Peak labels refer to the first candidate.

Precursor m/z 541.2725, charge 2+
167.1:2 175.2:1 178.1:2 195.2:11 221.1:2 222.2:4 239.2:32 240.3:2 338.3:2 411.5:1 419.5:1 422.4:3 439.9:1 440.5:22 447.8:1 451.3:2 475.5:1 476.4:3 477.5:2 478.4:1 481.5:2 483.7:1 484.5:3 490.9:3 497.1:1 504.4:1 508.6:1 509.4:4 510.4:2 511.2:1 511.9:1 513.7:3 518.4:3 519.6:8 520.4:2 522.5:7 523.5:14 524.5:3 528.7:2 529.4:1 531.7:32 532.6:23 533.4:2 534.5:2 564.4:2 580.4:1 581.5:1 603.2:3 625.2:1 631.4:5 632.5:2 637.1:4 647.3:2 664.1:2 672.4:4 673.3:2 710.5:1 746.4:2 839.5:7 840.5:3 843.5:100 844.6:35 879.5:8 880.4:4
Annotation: 221.1: b2-18 | 239.2: b2 | 422.4: y8^2 | 490.9: y9^2 | 518.4: y5 | 603.2: b6-18 | 631.4: y6 | 632.5: y6 M+1 | 843.5: y8 | 844.6: y8 M+1 | 879.5: a9
Hits:
1. THPDLGTGQR (prob. 99%)
PTMs: none | Matched intensity: 48% | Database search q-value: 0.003 | Order taken from the database: P3-D4, G6-R10

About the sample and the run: The material is from Magallana gigas. Experimental condition: material: gill mitochondria. The enzyme used for digestion was trypsin. For these spectra the fragmentation method was CID. Fragments were measured at unit resolution, so match them within 0.5 m/z.